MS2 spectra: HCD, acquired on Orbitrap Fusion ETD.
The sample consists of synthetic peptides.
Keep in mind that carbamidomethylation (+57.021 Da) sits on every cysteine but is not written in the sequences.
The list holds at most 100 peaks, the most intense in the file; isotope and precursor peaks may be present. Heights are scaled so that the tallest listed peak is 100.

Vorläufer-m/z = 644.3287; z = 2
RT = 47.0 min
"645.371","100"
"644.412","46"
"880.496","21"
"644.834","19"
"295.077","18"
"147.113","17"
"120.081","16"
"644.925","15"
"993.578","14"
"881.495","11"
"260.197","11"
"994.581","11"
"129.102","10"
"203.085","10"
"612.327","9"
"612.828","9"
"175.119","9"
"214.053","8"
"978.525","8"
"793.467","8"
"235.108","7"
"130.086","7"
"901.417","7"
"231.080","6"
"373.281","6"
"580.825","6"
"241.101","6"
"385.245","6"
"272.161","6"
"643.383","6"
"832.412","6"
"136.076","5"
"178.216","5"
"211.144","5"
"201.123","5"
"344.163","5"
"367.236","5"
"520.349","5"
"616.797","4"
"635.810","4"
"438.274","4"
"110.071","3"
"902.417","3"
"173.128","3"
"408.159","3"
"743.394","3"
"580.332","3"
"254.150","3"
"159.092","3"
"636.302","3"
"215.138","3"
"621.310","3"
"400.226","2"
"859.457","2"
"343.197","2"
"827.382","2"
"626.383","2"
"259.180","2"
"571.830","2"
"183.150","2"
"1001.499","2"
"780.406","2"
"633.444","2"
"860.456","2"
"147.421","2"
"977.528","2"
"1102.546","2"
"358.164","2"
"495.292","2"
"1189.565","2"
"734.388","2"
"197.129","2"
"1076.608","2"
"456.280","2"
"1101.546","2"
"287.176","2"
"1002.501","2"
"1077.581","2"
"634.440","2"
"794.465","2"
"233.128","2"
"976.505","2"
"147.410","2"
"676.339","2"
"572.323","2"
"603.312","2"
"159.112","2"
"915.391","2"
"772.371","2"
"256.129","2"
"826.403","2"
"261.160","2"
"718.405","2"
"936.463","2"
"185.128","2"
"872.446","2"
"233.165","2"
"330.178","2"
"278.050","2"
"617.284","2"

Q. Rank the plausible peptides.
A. {"M(+15.99)M(+15.99)LSCLFLLK": 0.99}

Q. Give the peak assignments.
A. 147.113 y1, 260.197 y2, 373.281 y3, 520.349 y4, 793.467 y6, 880.496 y7, 993.578 y8, 295.077 b2, 408.159 b3, 129.102 y1-H2O, 130.086 y1-NH3, 1076.608 y9-CH4SO, 231.080 b2-CH4SO, 344.163 b3-CH4SO, 612.327 parent-CH4SO++, 635.810 parent-NH3++, 120.081 imm. F, 612.828 parent-CH4SO++ iso1, 636.302 parent-NH3++ iso1, 794.465 y6 iso1, 881.495 y7 iso1, 994.581 y8 iso1

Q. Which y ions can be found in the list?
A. y1, y2, y3, y4, y6, y7 and y8.